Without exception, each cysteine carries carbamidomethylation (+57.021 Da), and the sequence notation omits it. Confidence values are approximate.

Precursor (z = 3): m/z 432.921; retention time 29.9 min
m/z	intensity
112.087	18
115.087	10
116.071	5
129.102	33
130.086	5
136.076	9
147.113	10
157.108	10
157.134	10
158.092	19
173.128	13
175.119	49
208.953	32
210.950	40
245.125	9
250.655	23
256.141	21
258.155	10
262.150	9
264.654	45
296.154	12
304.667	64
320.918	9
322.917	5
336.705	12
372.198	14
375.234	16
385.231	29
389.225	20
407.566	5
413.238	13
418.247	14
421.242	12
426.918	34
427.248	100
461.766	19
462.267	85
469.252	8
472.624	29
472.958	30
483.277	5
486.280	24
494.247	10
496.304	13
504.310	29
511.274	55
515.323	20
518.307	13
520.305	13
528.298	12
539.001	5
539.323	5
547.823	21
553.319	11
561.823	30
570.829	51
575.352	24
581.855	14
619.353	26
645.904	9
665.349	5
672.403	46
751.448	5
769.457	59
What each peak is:
ion	m/z
y(1)	175.119
y(2)	262.150
y(3)	375.234
y(4)	462.267
y(5)	575.352
y(6)	672.403
y(6) 2+	336.705
y(7)	769.457
y(7) 2+	385.231
y(9) 2+	520.305
y(10) 2+	570.829
b(2)	258.155
b(3)	372.198
b(4)	528.298
b(4) 2+	264.654
b(7) 2+	418.247
b(8) 2+	461.766
b(9) 2+	518.307
b(10) 2+	561.823
y(1)-H2O	157.108
y(1)-NH3	158.092
y(2)-NH3	245.125
y(7)-H2O	751.448
b(4)-NH3	511.274
b(4)-NH3 2+	256.141
b(5)-NH3 2+	304.667
precursor-H2O 3+	426.918
precursor-NH3 3+	427.248
int. TNRP	469.252
immonium R-NH3	112.087
ID: RTNRPPLSLSR
Match confidence: near certain, 99%
Calculated monoisotopic mass: 1295.7422 Da
Cleavages seen: 10 of 10

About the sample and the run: organism=Homo sapiens. MS/MS fragmentation: HCD.